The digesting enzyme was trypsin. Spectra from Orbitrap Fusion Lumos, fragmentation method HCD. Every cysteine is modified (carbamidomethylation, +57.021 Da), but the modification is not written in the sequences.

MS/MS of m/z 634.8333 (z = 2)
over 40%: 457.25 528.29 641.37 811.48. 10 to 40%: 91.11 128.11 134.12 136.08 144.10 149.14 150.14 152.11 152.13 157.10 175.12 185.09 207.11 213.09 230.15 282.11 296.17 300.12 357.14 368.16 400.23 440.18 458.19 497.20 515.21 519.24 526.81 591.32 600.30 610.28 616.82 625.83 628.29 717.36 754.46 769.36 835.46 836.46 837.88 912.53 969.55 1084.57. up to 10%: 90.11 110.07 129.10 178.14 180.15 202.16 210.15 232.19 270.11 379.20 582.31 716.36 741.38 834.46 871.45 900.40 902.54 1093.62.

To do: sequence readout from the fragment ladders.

For the precursor at m/z 634.8333 in charge state 2+, the neutral mass is 1267.652 Da.

Here is the y series, read from the C-terminus and starting from water plus a proton (19.018):
y1 175.12: +156.10 = R
y 400.23: +225.11 = a gap (could be P + Q, in either order)
y 457.25: +57.02 = G
y 528.29: +71.04 = A
y 641.37: +113.08 = L/I
y 754.46: +113.09 = L/I
y 811.48: +57.02 = G
y 912.53: +101.05 = T
y 969.55: +57.02 = G
y 1084.57: +115.02 = D
From the final y ion to the whole peptide (MH+): 184.09 = a gap (could be P + S, in either order)

The b-ion series, read from the N-terminus, with a start of 1.007 (one proton):
b2 185.09: +184.08 = a gap (could be P + S, in either order)
b3 300.12: +115.03 = D
b4 357.14: +57.02 = G
b5 458.19: +101.05 = T
b6 515.21: +57.02 = G
b7 628.29: +113.08 = L/I
b8 741.38: +113.09 = L/I

Reading, N- to C-terminus: <184.08>DGTGLLAG<225.11>R (unresolved stretches are given as masses). Mass does not tell L from I, so L stands for either.

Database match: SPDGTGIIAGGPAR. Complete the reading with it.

184.08: SP, 184.085 by calculation
225.11: GPA, 225.111 by calculation
Calculated mass 1267.652 Da; observed 1267.652 Da.

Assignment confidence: secure, 99%
Fragment annotation:
- 157.10: a2
- 175.12: y1
- 185.09: b2
- 213.09: internal-PD
- 270.11: internal-PDG
- 282.11: b3-H2O
- 300.12: b3
- 357.14: b4
- 400.23: y4
- 440.18: b5-H2O
- 457.25: y5
- 458.19: b5
- 497.20: b6-H2O
- 515.21: b6
- 528.29: y6
- 582.31: y13-H2O++
- 591.32: y13++
- 600.30: a7
- 610.28: b7-H2O
- 625.83: parent-H2O++
- 628.29: b7
- 641.37: y7
- 741.38: b8
- 754.46: y8
- 811.48: y9
- 912.53: y10
- 969.55: y11
- 1084.57: y12